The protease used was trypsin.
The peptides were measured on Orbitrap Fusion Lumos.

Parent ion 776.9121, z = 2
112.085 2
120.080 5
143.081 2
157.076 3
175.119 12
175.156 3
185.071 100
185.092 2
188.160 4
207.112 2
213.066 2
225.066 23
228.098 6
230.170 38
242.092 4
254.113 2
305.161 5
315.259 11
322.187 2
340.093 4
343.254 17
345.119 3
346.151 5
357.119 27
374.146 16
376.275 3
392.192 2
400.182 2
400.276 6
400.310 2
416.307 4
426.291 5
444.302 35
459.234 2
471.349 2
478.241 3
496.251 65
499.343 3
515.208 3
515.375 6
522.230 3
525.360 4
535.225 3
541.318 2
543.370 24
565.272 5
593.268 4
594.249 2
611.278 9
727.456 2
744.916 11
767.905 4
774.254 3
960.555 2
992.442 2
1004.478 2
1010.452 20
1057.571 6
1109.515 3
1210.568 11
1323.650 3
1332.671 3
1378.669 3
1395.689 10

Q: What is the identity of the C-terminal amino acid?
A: R, arginine.

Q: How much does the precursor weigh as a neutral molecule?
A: In daltons, 1551.810, from (m/z − 1.00728) × 2.

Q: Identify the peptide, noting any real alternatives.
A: [TMT6plex]-LTVPSSQN[Deamidated]SSFR (confidence 99%)

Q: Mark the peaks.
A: y1 175.119; y2 322.187; y4 496.251; y5 611.278; y9 1010.452; y10 1109.515; y11 1210.568; b1 343.254; b2 444.302; b3 543.370; b5 727.456; b8 1057.571; y2-NH3 305.161; y3-NH3 392.192; y4-H2O 478.241; y5-H2O 593.268; y5-NH3 594.249; y9-H2O 992.442; b2-H2O 426.291; b3-H2O 525.360; a1 315.259; a2 416.307; a3 515.375; precursor-H2O++ 767.905; internal PS 185.092; internal PSSQ 400.182; internal PSSQN[Deamidated] 515.208; immonium F 120.080; whole tag 230.170

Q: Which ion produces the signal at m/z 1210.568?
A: mz=1210.568; ion=y11; description=the last 11 residues (TVPSSQNSSFR), charge 1+